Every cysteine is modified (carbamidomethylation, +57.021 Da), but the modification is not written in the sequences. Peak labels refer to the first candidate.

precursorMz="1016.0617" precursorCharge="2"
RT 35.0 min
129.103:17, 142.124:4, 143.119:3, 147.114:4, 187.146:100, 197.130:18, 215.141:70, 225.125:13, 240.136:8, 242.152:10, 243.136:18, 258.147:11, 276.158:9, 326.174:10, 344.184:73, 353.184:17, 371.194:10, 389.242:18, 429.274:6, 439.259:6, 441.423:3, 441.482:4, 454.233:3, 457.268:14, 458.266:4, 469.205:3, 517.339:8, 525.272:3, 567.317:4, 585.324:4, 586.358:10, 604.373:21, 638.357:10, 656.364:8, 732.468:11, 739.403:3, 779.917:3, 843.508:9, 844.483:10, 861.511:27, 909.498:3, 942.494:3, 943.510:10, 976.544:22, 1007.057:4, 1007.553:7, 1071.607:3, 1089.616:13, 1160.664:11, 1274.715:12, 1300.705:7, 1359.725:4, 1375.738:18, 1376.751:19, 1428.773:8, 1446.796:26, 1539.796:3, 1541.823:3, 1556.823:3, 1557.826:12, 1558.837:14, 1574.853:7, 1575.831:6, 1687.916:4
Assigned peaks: y1-H2O 129.103, y1 147.114, a2 187.146, b2-H2O 197.130, b2 215.141, int(IE-H2O) 225.125, int(IQ) 242.152, int(IE) 243.136, y2-H2O 258.147, y2 276.158, b3-H2O 326.174, b3 344.184, int(EIQ-H2O) 353.184, int(EIQ) 371.194, y3 389.242, a4 429.274, b4-H2O 439.259, b4 457.268, int(SKLE) 458.266, y4 517.339, b5-H2O 567.317, b5 585.324, y5-H2O 586.358, y5 604.373, b6-H2O 638.357, b6 656.364, y6 732.468, b7-H2O 739.403, y7-H2O 843.508, y7-NH3 844.483, y7 861.511, b9 942.494, y8 976.544, p-H2O²⁺ 1007.057, p-NH3²⁺ 1007.553, y9-H2O 1071.607, y9 1089.616, y10 1160.664, y11 1274.715, y12 1375.738, y12 isotope 1376.751, y13-H2O 1428.773, y13 1446.796, y14-H2O 1556.823, y14-NH3 1557.826, y14-NH3 isotope 1558.837, y14 1574.853, y15 1687.916
Best candidate: TIEIQATNALDEKSKLEK, 0.99
Mods: none | Elemental formula: C87H151N23O32 | Calculated mass: 2030.0895 Da | Mass error: +9.5 ppm | Intensity explained: 91% | Source protein: Leucine zipper transcription factor-like protein 1 (LZTFL1, Q9NQ48) | Species: Homo sapiens | Order not shown by the fragments: T1-I2

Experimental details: Taxonomy: Homo sapiens. Peptides were generated by digestion with trypsin. The technique used to fragment the peptides was HCD.